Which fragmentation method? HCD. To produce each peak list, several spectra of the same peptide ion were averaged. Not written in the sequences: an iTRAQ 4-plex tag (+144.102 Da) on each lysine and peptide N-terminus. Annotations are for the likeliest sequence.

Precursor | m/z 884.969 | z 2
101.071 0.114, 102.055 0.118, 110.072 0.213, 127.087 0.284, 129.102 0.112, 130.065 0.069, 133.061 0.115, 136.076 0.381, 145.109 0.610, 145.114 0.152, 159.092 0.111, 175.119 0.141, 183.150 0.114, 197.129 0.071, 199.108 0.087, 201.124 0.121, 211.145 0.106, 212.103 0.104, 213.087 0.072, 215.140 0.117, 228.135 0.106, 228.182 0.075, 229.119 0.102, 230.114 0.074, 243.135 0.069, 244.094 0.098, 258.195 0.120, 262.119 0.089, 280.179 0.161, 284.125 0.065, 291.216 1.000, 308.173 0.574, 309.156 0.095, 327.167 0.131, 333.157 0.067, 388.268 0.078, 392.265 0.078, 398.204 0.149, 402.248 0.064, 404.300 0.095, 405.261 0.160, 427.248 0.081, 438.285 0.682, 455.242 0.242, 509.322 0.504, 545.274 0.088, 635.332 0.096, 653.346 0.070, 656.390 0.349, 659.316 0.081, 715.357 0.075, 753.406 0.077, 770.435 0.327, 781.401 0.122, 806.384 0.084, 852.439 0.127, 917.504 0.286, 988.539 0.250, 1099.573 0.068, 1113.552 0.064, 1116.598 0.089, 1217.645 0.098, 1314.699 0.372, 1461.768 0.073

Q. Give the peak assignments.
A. 291.22 = y1 +K | 438.29 = y2 +F | 509.32 = y3 +A | 656.39 = y4 +F | 770.44 = y5 +N | 917.50 = y6 +F | 988.54 = y7 +A | 1116.60 = y8 +Q | 1217.65 = y9 +T | 1314.70 = y10 +P | 1461.77 = y11 +F | 308.17 = b1 +Y | 455.24 = b2 +F | 653.35 = b4 +PT | 781.40 = b5 +Q | 852.44 = b6 +A | 1113.55 = b8 +FN | 753.41 = y5-NH3 | 1099.57 = y8-NH3 | 635.33 = b4-H2O | 280.18 = a1 | 427.25 = a2 | 199.11 = internal PT | 212.10 = internal TQ-H2O | 230.11 = internal TQ | 262.12 = internal FN | 309.16 = internal PTQ-H2O | 327.17 = internal PTQ | 333.16 = internal AFN | 398.20 = internal PTQA | 545.27 = internal PTQAF | 659.32 = internal PTQAFN | 101.07 = Q immonium | 136.08 = Y immonium | 145.11 = intact tag

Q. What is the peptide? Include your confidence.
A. YFPTQAFNFAFK
Certainty: 0.99